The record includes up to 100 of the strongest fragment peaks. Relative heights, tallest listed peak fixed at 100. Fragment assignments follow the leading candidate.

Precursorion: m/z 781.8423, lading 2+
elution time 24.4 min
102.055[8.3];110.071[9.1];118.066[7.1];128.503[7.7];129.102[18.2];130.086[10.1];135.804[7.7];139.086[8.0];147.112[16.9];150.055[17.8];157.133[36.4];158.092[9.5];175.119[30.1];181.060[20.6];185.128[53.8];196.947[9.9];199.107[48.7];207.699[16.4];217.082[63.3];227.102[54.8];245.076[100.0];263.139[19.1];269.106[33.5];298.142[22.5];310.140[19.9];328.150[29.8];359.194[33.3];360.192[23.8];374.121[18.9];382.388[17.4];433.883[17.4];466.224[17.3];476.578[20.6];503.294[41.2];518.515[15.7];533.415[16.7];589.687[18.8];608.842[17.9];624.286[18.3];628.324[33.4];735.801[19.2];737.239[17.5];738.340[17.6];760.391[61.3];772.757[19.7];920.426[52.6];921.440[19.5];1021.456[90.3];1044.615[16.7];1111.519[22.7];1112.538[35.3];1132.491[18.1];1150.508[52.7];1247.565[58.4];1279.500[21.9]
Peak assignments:
- 102.06: imm. E
- 158.09: y1-NH3
- 175.12: y1
- 217.08: a2
- 245.08: b2
- 310.14: int PET-H2O
- 328.15: int PET
- 503.29: y5
- 624.29: y12++
- 760.39: y8
- 920.43: y9
- 1021.46: y10
- 1132.49: y11-H2O
- 1150.51: y11
- 1247.57: y12
Proposed peptides:
* DEAPETC[Carbamidomethyl]GAEGLGTR, probability 99%
Formula: C61H99N19O27S
Theoretical neutral mass: 1561.6679 Da
Precursor error: +1.4 ppm
Intensity explained: 43%
Order not shown by the fragments: D1-E2, G8-E10, G11-T14

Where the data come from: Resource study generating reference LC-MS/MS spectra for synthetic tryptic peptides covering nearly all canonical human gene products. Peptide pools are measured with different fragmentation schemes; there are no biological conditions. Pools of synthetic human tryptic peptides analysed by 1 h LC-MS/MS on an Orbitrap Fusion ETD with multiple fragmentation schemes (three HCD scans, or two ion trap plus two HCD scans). Conditions of this sample: run type: standard. The fragmentation method was HCD. Source: synthetic peptides.